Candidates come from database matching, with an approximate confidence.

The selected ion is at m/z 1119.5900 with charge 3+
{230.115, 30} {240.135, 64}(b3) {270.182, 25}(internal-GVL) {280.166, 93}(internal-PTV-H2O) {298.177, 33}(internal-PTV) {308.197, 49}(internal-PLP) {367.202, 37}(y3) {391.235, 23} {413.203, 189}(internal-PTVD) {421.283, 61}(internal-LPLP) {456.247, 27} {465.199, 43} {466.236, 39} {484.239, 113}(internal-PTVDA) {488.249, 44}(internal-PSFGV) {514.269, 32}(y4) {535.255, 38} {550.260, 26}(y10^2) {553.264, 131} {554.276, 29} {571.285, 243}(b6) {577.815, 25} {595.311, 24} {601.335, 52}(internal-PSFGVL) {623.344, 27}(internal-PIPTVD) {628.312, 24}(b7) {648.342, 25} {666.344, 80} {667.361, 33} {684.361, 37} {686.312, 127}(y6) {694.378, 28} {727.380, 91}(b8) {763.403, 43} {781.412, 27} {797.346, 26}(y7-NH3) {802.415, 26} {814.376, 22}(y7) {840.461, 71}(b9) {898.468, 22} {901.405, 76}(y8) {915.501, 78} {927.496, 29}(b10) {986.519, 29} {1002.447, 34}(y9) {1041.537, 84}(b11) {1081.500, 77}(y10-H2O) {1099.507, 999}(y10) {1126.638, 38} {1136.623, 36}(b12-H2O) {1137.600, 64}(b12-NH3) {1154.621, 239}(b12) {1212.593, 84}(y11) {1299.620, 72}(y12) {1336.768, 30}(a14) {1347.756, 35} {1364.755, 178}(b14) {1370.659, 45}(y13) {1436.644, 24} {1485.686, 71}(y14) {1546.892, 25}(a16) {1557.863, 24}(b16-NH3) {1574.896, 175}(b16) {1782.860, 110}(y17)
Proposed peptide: PAAPSFGVLSNLPLPIPTVDASIPTSQN[+0.9840]GFGYK
Reliability: 0.99
Modifications: deamidation on N28; Monoisotopic mass: 3355.7340 Da; Mass error: +4.2 ppm; Intensity explained: 81%; Protein: Vacuolar protein sorting-associated protein 37A (VPS37A, Q8NEZ2); Neutral mass: 3355.748 Da; Residues whose order the peaks leave open: P1-A3, P4-F6, P13-L14, P15-I16, P17-V19, N28-G29, G31-K33

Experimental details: Source organism: Homo sapiens. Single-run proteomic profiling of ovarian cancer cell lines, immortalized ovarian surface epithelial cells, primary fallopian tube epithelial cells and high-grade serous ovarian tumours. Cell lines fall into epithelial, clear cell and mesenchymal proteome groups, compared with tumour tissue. Sample details: material: cell line; strain: OVCAR3. The proteins had been digested by trypsin. For these spectra the fragmentation method was HCD.